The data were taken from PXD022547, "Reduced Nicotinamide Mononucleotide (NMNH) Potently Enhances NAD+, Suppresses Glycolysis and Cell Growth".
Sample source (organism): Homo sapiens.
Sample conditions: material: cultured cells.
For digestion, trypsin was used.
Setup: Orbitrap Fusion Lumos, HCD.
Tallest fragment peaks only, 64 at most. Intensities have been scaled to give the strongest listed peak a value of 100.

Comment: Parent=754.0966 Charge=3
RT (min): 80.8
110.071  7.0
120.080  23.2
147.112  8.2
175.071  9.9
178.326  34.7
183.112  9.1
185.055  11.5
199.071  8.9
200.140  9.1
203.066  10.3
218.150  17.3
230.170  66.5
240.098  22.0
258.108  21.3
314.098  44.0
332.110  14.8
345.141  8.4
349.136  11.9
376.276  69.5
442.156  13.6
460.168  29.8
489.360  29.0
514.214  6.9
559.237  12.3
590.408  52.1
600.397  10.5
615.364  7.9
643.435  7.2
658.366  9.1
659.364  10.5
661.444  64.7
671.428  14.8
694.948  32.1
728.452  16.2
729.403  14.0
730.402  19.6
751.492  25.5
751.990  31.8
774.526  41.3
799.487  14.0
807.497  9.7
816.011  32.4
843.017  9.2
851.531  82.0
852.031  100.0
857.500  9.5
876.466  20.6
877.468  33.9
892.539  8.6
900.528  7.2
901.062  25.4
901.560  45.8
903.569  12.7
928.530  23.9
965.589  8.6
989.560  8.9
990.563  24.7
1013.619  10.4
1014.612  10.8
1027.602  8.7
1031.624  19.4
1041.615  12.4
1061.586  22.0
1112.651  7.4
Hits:
* DSEQVAELK(+229.16)QELATLK(+229.16), 99%
Molecular formula: C93[13C]8H172N22[15N]2O33
Calculated mass: 2259.2728 Da
Bond coverage: 14 of 15
Precursor neutral mass: 2259.268 Da
What each peak is: y1 at 376.276; y2 at 489.360; y3 at 590.408; y4 at 661.444; y5 at 774.526; y6 at 903.569; y7 at 1031.624; y8^2 at 694.948; y9^2 at 751.492; y10^2 at 816.011; y11^2 at 851.531; y12^2 at 901.062; b2 at 203.066; b3 at 332.110; b4 at 460.168; b5 at 559.237; y4-18 at 643.435; y7-18 at 1013.619; y7-17 at 1014.612; y10-17^2 at 807.497; y11-17^2 at 843.017; b2-18 at 185.055; b3-18 at 314.098; b4-18 at 442.156; b14-18^2 at 877.468; a2 at 175.071; int(EQ-18) at 240.098; int(EQ) at 258.108; int(SEQ) at 345.141; int(K(+229.16)QE) at 615.364; int(AELK(+229.16)) at 671.428; int(ELK(+229.16)Q) at 728.452; intact tag at 230.170; y9^2 13C at 751.990; y11^2 13C at 852.031; y12^2 13C at 901.560